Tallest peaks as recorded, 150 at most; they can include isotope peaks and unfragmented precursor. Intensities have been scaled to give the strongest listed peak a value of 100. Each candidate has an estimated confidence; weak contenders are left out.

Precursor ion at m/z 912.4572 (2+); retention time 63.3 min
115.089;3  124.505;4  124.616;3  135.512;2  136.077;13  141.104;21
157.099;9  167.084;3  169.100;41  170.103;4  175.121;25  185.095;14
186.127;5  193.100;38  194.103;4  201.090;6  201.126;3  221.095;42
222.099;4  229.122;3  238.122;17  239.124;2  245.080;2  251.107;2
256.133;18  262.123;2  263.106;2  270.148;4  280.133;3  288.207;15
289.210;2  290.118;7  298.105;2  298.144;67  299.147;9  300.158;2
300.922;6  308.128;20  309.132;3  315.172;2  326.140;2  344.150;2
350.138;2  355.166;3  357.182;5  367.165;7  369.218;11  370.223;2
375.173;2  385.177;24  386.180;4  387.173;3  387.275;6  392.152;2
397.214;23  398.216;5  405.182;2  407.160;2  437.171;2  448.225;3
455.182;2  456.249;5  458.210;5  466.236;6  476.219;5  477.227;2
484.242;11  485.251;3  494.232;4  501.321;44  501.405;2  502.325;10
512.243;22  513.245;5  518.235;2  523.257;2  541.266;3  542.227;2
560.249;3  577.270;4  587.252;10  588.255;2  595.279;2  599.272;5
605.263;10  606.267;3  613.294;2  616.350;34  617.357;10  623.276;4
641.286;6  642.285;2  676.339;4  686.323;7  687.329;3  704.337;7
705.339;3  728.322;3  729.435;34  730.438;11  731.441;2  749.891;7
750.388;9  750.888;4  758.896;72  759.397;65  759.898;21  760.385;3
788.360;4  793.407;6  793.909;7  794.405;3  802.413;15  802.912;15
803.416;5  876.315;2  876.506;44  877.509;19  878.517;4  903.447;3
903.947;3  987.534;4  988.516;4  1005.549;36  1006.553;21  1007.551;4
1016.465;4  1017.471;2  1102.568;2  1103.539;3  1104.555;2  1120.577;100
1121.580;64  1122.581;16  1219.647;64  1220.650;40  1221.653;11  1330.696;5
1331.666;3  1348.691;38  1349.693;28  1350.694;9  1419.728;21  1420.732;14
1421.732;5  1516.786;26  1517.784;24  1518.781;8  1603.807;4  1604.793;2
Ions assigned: y1+ +R 175.12; y2+ +I 288.21; y3+ +V 387.28; y4+ +N 501.32; y5+ +D 616.35; y6+ +L 729.44; y7+ +F 876.51; y8+ +E 1005.55; y9+ +D 1120.58; y10+ +V 1219.65; y11+ +E 1348.69; y12+ +A 1419.73; y13+ +P 1516.79; y13++ 758.90; y14+ +S 1603.81; y14++ 802.41; b2+ +GY 221.10; b3+ +S 308.13; b4+ +P 405.18; b5+ +A 476.22; b6+ +E 605.26; b7+ +V 704.34; y8-H2O+ 987.53; y8-NH3+ 988.52; y9-H2O+ 1102.57; y11-NH3+ 1331.67; y13-H2O++ 749.89; y13-NH3++ 750.39; y14-H2O++ 793.41; b3-H2O+ 290.12; b4-H2O+ 387.17; b5-H2O+ 458.21; b6-H2O+ 587.25; b7-H2O+ 686.32; a2+ 193.10; a3+ 280.13; a5+ 448.23; a6+ 577.27; a7+ 676.34; precursor-H2O++ 903.45; precursor-NH3++ 903.95; int PA-CO 141.10; int SP-CO 157.10; int SP-H2O 167.08; int PA 169.10; int SP 185.10; int AE 201.09; int EV-CO 201.13; int EV 229.12; int SPA-H2O 238.12; int DE 245.08; int YS 251.11; int SPA 256.13; int PAE 298.14; int AEV 300.16; int EVD-H2O 326.14; int EVD 344.15; int SPAE 385.18; int DEF 392.15; int PAEV 397.21; int PAEVD 512.24; int PAEVDE 641.29; immonium Y 136.08; int PA isotope 170.10; a2+ isotope 194.10; b2+ isotope 222.10; int SPA-H2O isotope 239.12; y2+ isotope 289.21; int PAE isotope 299.15; b3+ isotope 309.13; int SPAE isotope 386.18; int PAEV isotope 398.22; b5+ isotope 477.23; y4+ isotope 502.33; int PAEVD isotope 513.25; b6-H2O+ isotope 588.26; b6+ isotope 606.27; y5+ isotope 617.36; int PAEVDE isotope 642.29; b7-H2O+ isotope 687.33; b7+ isotope 705.34; y6+ isotope 730.44; y6+ 2nd isotope 731.44; y13-NH3++ isotope 750.89; y13++ isotope 759.40; y13++ 2nd isotope 759.90; y14-H2O++ isotope 793.91; y14-H2O++ 2nd isotope 794.41; y14++ isotope 802.91; y14++ 2nd isotope 803.42; y7+ isotope 877.51; y7+ 2nd isotope 878.52; y8+ isotope 1006.55; y8+ 2nd isotope 1007.55; y9+ isotope 1121.58; y9+ 2nd isotope 1122.58; y10+ isotope 1220.65; y10+ 2nd isotope 1221.65; y11+ isotope 1349.69; y11+ 2nd isotope 1350.69; y12+ isotope 1420.73; y12+ 2nd isotope 1421.73; y13+ isotope 1517.78; y13+ 2nd isotope 1518.78
Suggested sequence: GYSPAEVDEFLDNVIR
Assignment confidence: 0.99
Intensity explained: 91%
Measured neutral mass: 1822.900 Da

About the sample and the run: Conditions of this sample: material: bacterial cells; medium: meat simulation medium; time: exponential growth phase. Protease: trypsin. Measured on Q Exactive HF-X (HCD).